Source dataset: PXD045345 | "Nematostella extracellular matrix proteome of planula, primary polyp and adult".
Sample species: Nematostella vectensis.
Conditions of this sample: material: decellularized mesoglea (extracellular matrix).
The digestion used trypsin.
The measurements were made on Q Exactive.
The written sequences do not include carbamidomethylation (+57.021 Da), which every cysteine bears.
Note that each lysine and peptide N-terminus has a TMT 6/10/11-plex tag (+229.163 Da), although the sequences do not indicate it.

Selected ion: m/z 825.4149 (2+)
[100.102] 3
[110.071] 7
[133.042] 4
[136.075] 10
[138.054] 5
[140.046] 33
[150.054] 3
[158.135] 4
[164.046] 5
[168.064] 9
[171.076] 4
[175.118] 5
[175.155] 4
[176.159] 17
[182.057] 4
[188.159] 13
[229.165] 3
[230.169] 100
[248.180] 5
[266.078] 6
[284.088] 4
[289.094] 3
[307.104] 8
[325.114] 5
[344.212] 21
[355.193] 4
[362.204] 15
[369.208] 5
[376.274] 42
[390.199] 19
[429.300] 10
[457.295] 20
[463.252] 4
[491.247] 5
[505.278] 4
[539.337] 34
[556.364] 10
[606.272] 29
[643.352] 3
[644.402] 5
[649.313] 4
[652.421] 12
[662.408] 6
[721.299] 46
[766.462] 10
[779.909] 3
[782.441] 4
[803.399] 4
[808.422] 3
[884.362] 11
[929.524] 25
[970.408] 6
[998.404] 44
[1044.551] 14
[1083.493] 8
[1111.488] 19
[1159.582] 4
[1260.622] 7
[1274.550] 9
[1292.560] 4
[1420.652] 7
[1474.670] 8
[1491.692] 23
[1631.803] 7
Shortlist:
  CTDDYNIYK (99%)
Chemical formula: C67[13C]8H114N14[15N]2O23S; Monoisotopic mass: 1648.8173 Da; Precursor mass error: -1.2 ppm; Intensity explained: 61%; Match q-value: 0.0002; Protein's organism: Nematostella vectensis; Neutral mass: 1648.815 Da
Fragment assignments: 376.274 [y1] | 539.337 [y2] | 652.421 [y3] | 766.462 [y4] | 929.524 [y5] | 1044.551 [y6] | 1159.582 [y7] | 1260.622 [y8] | 390.199 [b1] | 491.247 [b2] | 606.272 [b3] | 721.299 [b4] | 884.362 [b5] | 998.404 [b6] | 1111.488 [b7] | 1274.550 [b8] | 362.204 [a1] | 463.252 [a2] | 970.408 [a6] | 1083.493 [a7] | 133.042 [imm. C(cam)] | 136.075 [imm. Y] | 230.169 [tag ion]